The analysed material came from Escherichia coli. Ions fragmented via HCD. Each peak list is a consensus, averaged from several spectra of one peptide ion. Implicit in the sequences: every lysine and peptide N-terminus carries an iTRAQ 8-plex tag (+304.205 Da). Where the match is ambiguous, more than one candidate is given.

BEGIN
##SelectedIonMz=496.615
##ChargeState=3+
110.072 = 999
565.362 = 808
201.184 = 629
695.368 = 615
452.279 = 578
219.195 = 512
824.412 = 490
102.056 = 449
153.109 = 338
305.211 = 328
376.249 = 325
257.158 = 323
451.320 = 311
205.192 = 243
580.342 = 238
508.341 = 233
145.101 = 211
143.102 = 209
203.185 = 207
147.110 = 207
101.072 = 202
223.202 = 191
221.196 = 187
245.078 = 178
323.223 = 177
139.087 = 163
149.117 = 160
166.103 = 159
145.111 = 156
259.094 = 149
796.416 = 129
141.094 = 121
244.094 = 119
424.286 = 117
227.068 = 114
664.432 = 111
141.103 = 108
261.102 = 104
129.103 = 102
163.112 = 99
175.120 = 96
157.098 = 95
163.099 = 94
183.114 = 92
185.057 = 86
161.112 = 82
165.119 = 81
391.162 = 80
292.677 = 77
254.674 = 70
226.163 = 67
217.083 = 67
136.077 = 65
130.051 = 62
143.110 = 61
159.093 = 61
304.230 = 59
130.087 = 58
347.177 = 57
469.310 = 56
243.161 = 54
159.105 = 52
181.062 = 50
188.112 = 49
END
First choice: FQDEVGGK
Est. probability: 99%
PTMs: only the fixed ones | Molecular formula: C52[13C]14H106N16[15N]2O20 | Theoretical neutral mass: 1486.8241 Da | Source protein: NADH-quinone oxidoreductase subunit G (nuoG, P33602) | Protein's organism: Escherichia coli
What each peak is: imm(Q) at 101.072; imm(E) at 102.056; y1++ at 226.163; y2++ at 254.674; tag ion at 305.211; a1 at 424.286; y1 at 451.320; b1 at 452.279; y2 at 508.341; y3 at 565.362; b2 at 580.342; y4 at 664.432; b3 at 695.368; a4 at 796.416; b4 at 824.412